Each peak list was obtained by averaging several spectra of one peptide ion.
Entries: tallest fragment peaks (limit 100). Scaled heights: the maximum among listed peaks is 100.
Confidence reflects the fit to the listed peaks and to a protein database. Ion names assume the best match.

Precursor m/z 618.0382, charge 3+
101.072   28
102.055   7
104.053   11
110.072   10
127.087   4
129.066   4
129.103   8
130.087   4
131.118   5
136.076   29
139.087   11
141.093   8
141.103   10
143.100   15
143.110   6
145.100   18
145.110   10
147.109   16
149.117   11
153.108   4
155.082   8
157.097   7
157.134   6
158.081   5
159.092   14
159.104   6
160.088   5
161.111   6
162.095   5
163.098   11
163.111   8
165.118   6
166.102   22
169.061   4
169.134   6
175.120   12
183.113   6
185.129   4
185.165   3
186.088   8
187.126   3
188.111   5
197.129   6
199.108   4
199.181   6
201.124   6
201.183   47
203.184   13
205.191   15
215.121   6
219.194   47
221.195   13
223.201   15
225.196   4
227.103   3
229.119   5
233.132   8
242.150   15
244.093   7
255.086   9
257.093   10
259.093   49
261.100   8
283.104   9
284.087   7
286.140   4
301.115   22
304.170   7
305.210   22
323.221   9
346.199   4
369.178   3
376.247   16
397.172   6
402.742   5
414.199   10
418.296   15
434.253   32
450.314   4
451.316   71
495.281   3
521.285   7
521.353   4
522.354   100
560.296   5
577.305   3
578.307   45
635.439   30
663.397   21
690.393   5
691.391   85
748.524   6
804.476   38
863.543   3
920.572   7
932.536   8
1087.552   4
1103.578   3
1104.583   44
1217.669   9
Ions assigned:
m/z 101.072: Imm-Q
m/z 102.055: Imm-E
m/z 286.140: int GDL
m/z 301.115: int QGD
m/z 305.210: tag ion
m/z 414.199: int IQGD
m/z 434.253: b1
m/z 451.316: y1
m/z 521.285: b2
m/z 522.354: y2
m/z 560.296: b3-H2O
m/z 578.307: b3
m/z 635.439: y3
m/z 663.397: a4
m/z 691.391: b4
m/z 748.524: y4
m/z 804.476: b5
m/z 863.543: y5
m/z 920.572: y6
m/z 932.536: b6
m/z 1087.552: b8-NH3
m/z 1104.583: b8
m/z 1217.669: b9
Proposed peptide: (itraq8)-ESGIIQGDLIAK(itraq8)
Confidence in the match: very high
PTMs: an iTRAQ 8-plex tag on the N-terminus and an iTRAQ 8-plex tag on K12
Molecular formula: C68[13C]14H142N20[15N]2O25
Bonds covered: 11 of 11
Species: Escherichia coli
Order taken from the database: none

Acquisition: The origin of the sample is Escherichia coli. Fragmentation technique: HCD.